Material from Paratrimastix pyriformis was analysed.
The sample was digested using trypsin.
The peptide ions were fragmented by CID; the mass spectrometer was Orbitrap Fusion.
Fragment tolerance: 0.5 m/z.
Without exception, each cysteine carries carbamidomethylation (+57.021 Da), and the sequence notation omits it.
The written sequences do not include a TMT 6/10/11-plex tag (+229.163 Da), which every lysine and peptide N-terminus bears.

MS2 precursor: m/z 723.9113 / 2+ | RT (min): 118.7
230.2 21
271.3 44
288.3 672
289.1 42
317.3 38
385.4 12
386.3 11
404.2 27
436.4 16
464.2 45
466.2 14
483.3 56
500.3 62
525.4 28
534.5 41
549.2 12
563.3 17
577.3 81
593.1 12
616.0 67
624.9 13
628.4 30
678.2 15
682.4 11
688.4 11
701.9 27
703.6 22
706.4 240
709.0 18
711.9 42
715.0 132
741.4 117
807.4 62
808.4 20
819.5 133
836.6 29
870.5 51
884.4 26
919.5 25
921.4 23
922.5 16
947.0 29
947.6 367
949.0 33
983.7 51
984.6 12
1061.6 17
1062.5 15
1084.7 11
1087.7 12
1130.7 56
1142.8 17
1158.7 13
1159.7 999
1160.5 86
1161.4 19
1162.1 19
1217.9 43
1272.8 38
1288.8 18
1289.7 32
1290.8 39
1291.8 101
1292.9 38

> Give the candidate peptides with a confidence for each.
SFLELQPDLR
Reliability: 99%

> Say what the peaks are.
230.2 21 ?
271.3 44 y2-NH3
288.3 672 y2
289.1 42 ?
317.3 38 b1
385.4 12 ?
386.3 11 ?
404.2 27 ?
436.4 16 ?
464.2 45 b2
466.2 14 ?
483.3 56 ?
500.3 62 y4
525.4 28 ?
534.5 41 ?
549.2 12 ?
563.3 17 ?
577.3 81 b3
593.1 12 ?
616.0 67 ?
624.9 13 ?
628.4 30 y5
678.2 15 ?
682.4 11 ?
688.4 11 ?
701.9 27 ?
703.6 22 ?
706.4 240 b4
709.0 18 ?
711.9 42 ?
715.0 132 precursor-H2O++
741.4 117 y6
807.4 62 ?
808.4 20 ?
819.5 133 b5
836.6 29 ?
870.5 51 y7
884.4 26 ?
919.5 25 a6
921.4 23 ?
922.5 16 ?
947.0 29 ?
947.6 367 b6
949.0 33 ?
983.7 51 y8
984.6 12 y8 M+1
1061.6 17 ?
1062.5 15 ?
1084.7 11 ?
1087.7 12 ?
1130.7 56 y9
1142.8 17 ?
1158.7 13 ?
1159.7 999 b8
1160.5 86 b8 M+1
1161.4 19 ?
1162.1 19 ?
1217.9 43 ?
1272.8 38 b9
1288.8 18 ?
1289.7 32 ?
1290.8 39 ?
1291.8 101 ?
1292.9 38 ?

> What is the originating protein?
COP9 signalosome complex subunit 1 (PAPYR_806, A0ABQ8UWF7), residues 302 to 311.